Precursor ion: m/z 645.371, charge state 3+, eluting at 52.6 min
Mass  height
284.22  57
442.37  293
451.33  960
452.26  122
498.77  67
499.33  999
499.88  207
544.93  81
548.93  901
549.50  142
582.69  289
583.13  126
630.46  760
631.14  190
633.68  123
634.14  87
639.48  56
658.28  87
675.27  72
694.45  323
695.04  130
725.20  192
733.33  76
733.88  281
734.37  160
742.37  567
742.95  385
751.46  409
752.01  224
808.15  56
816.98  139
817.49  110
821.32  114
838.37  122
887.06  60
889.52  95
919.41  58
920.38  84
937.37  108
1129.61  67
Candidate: TSLMNQYVNK(+304.21)K(+304.21), confident, 99%
Modified residues: a TMTpro tag on K10 and a TMTpro tag on K11; Elemental formula: C73[13C]14H146N18[15N]4O24S; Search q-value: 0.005; Source protein: Ras-related protein Rab-7a (RAB7A, P51149); Position in protein: 22-32; Taxon: Homo sapiens; Precursor neutral mass: 1933.091 Da
Ions assigned: 451.33 -> y1, 442.37 -> y2(2+), 499.33 -> y3(2+), 548.93 -> y4(2+), 630.46 -> y5(2+), 694.45 -> y6(2+), 751.46 -> y7(2+), 816.98 -> y8(2+), 582.69 -> y9(3+), 675.27 -> b6, 838.37 -> b7, 937.37 -> b8, 742.37 -> b10(2+), 808.15 -> y8-18(2+), 284.22 -> b3-18, 919.41 -> b8-18, 733.33 -> b10-18(2+), 639.48 -> precursor-18(3+), 452.26 -> y1+i

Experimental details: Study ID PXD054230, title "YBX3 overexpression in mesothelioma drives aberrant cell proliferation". The sample was prepared from Homo sapiens. The study examines changes in RNA-binding proteins in malignant pleural mesothelioma using orthogonal organic phase separation (OOPS). Interfaces (RNA-bound proteins) and inputs (total proteome) of three patient-derived mesothelioma cell lines and healthy primary control cells grown under standard conditions were TMT-multiplexed and analysed, with each deposited result covering all cell lines. Sample details: material: cultured cells; mixed conditions: mesothelioma patient-derived cell lines 7T, 8T, 13T and healthy primary control cells. Digested with trypsin. Instrument used: Orbitrap Fusion Lumos. Fragmentation used: CID. Fragments were measured at unit resolution, so match them within 0.5 m/z.